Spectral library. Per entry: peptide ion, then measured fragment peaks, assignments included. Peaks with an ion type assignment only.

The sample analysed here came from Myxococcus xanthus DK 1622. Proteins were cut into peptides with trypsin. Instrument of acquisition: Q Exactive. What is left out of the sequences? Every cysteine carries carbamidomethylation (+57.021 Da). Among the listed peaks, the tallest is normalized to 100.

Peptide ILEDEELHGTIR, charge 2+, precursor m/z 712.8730
    mz = 102.0557 y = 5 ion = E immonium
    mz = 110.0716 y = 18 ion = H immonium
    mz = 157.1080 y = 4 ion = y1-H2O+
    mz = 158.0926 y = 3 ion = y1-NH3+
    mz = 159.0771 y = 5 ion = int. GT
    mz = 175.1190 y = 40 ion = y1+
    mz = 199.1807 y = 100 ion = a2+
    mz = 215.1407 y = 8 ion = int. TI
    mz = 227.1752 y = 51 ion = b2+
    mz = 243.1351 y = 6 ion = int. LE
    mz = 245.0781 y = 10 ion = int. ED
    mz = 288.2029 y = 9 ion = y2+
    mz = 356.1107 y = 4 ion = int. EDE-H2O
    mz = 358.1608 y = 13 ion = int. LED
    mz = 374.1205 y = 11 ion = int. EDE
    mz = 389.2472 y = 3 ion = y3+
    mz = 446.2779 y = 46 ion = y4+
    mz = 468.7481 y = 4 ion = y8-H2O++
    mz = 487.2003 y = 4 ion = int. LEDE
    mz = 535.2678 y = 14 ion = y9++
    mz = 583.3332 y = 53 ion = y5+
    mz = 590.7836 y = 13 ion = y10-H2O++
    mz = 599.7853 y = 23 ion = y10++
    mz = 656.3306 y = 33 ion = y11++
    mz = 696.4186 y = 31 ion = y6+
    mz = 703.8795 y = 4 ion = parent-H2O++
    mz = 729.3353 y = 5 ion = b6+
    mz = 825.4589 y = 24 ion = y7+
    mz = 936.4752 y = 4 ion = y8-H2O+
    mz = 954.5030 y = 25 ion = y8+
    mz = 1069.5240 y = 35 ion = y9+
    mz = 1180.5743 y = 18 ion = y10-H2O+
    mz = 1198.5706 y = 71 ion = y10+
    mz = 1311.6483 y = 14 ion = y11+
How sure: 0.99

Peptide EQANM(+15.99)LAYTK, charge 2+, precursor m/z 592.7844
    mz = 84.0450 y = 36 ion = E-H2O immonium
    mz = 84.0815 y = 70 ion = K-NH3 immonium
    mz = 86.0971 y = 100 ion = L/I immonium
    mz = 101.0718 y = 12 ion = Q immonium
    mz = 102.0555 y = 42 ion = a1+
    mz = 104.0533 y = 33 ion = M immonium
    mz = 129.1021 y = 91 ion = y1-H2O+
    mz = 130.0864 y = 33 ion = y1-NH3+
    mz = 136.0757 y = 15 ion = Y immonium
    mz = 147.1130 y = 61 ion = y1+
    mz = 240.0988 y = 80 ion = b2-H2O+
    mz = 248.1600 y = 48 ion = y2+
    mz = 258.1087 y = 12 ion = b2+
    mz = 411.2245 y = 46 ion = y3+
    mz = 482.2608 y = 18 ion = y4+
    mz = 572.2092 y = 18 ion = b5-H2O+
    mz = 595.3449 y = 32 ion = y5+
    mz = 742.3756 y = 13 ion = y6+
    mz = 856.4202 y = 12 ion = y7+
    mz = 927.4573 y = 12 ion = y8+
How sure: 0.99

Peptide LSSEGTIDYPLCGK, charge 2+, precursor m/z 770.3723
    mz = 129.1022 y = 25 ion = y1-H2O+
    mz = 130.0864 y = 4 ion = y1-NH3+
    mz = 136.0757 y = 22 ion = Y immonium
    mz = 147.1125 y = 12 ion = y1+
    mz = 157.0606 y = 5 ion = int. SS-H2O
    mz = 159.0770 y = 5 ion = int. GT
    mz = 173.1288 y = 23 ion = a2+
    mz = 175.0703 y = 4 ion = int. SS
    mz = 183.1125 y = 17 ion = b2-H2O+
    mz = 189.0871 y = 11 ion = int. SE-CO
    mz = 199.0706 y = 10 ion = int. SE-H2O
    mz = 201.1233 y = 29 ion = b2+
    mz = 204.1344 y = 25 ion = y2+
    mz = 217.0827 y = 23 ion = int. SE
    mz = 256.0927 y = 6 ion = int. SEG-H2O
    mz = 270.1453 y = 20 ion = b3-H2O+
    mz = 274.1019 y = 5 ion = int. SEG
    mz = 346.1548 y = 4 ion = y3-H2O+
    mz = 364.1639 y = 43 ion = y3+
    mz = 371.1758 y = 11 ion = int. PLC
    mz = 387.1892 y = 6 ion = int. GTID
    mz = 399.1877 y = 4 ion = b4-H2O+
    mz = 477.2511 y = 5 ion = y4+
    mz = 557.2606 y = 12 ion = b6-H2O+
    mz = 574.3019 y = 100 ion = y5+
    mz = 737.3637 y = 45 ion = y6+
    mz = 852.3913 y = 43 ion = y7+
    mz = 965.4825 y = 28 ion = y8+
    mz = 1066.5222 y = 14 ion = y9+
    mz = 1123.5487 y = 26 ion = y10+
    mz = 1339.6139 y = 14 ion = y12+
How sure: 0.99

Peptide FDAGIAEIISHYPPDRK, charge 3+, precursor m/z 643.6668
    mz = 136.0760 y = 18 ion = Y immonium
    mz = 143.1183 y = 19 ion = int. GI-CO
    mz = 147.1129 y = 12 ion = y1+
    mz = 157.1337 y = 22 ion = int. IA-CO
    mz = 171.1130 y = 14 ion = int. GI
    mz = 173.0925 y = 18 ion = int. AE-CO
    mz = 185.1287 y = 34 ion = int. IA
    mz = 201.0887 y = 18 ion = int. AE
    mz = 201.1228 y = 11 ion = int. IS
    mz = 213.0887 y = 10 ion = int. PD
    mz = 235.1078 y = 64 ion = a2+
    mz = 242.1499 y = 16 ion = int. AGI
    mz = 243.1328 y = 12 ion = int. EI
    mz = 244.0929 y = 18 ion = int. DAG
    mz = 263.1028 y = 100 ion = b2+
    mz = 303.2144 y = 25 ion = y2+
    mz = 314.1718 y = 19 ion = int. IAE
    mz = 334.1401 y = 13 ion = b3+
    mz = 357.1765 y = 11 ion = int. DAGI
    mz = 371.1943 y = 13 ion = int. GIAE
    mz = 373.1496 y = 11 ion = b4-H2O+
    mz = 391.1596 y = 17 ion = b4+
    mz = 612.3466 y = 92 ion = y5+
    mz = 713.3791 y = 56 ion = y12++
    mz = 775.4099 y = 31 ion = y6+
    mz = 798.4252 y = 30 ion = y14++
    mz = 833.9495 y = 45 ion = y15++
    mz = 891.4644 y = 16 ion = y16++
    mz = 912.4697 y = 19 ion = y7+
    mz = 999.4973 y = 36 ion = y8+
    mz = 1112.5875 y = 21 ion = y9+
How sure: 0.99